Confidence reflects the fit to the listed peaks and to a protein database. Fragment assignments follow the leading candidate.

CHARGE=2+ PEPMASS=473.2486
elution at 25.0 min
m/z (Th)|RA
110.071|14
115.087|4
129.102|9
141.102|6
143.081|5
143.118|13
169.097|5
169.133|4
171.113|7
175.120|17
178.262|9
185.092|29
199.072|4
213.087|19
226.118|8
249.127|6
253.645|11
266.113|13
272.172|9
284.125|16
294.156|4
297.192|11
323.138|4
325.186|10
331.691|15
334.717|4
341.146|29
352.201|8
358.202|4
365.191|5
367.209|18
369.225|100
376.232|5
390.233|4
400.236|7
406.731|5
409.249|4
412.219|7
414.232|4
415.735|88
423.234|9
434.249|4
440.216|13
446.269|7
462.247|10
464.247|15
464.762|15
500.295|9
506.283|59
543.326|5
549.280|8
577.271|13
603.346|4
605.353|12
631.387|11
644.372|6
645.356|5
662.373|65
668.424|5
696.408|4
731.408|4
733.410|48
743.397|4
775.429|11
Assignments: [(175.12, "y(1)"), (272.17, "y(2)"), (369.23, "y(3)"), (506.28, "y(4)"), (253.65, "y(4)^2"), (605.35, "y(5)"), (662.37, "y(6)"), (331.69, "y(6)^2"), (733.41, "y(7)"), (367.21, "y(7)^2"), (415.74, "y(8)^2"), (213.09, "b(2)"), (284.13, "b(3)"), (341.15, "b(4)"), (440.22, "b(5)"), (577.27, "b(6)"), (352.20, "y(3)-NH3"), (266.11, "b(3)-H2O"), (323.14, "b(4)-H2O"), (185.09, "a(2)"), (412.22, "a(5)"), (549.28, "a(6)"), (464.25, "precursor-H2O^2"), (141.10, "PA-CO internal"), (169.10, "PA internal"), (226.12, "PAG internal"), (294.16, "GVH internal"), (325.19, "PAGV internal"), (365.19, "AGVH internal"), (462.25, "PAGVH internal"), (110.07, "H immonium")]
Interpretation: DPAGVHPPR, 99%
Monoisotopic mass: 944.4828 Da
Precursor error: -0.2 ppm
Intensity explained: 76%
Protein: RNA cytosine C(5)-methyltransferase NSUN2 (NSUN2, Q08J23)
Protein positions: 759-767
Taxon: Homo sapiens
Measured neutral mass: 944.483 Da
Residues whose order the peaks leave open: none

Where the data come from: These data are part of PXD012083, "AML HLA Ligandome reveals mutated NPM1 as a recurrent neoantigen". Sampled organism(s): Homo sapiens. The sample: clinical group: acute myeloid leukemia; extract: HLA-bound peptides (immunoprecipitation). Enzyme field: none; sample not digested. Peptide fragmentation: HCD.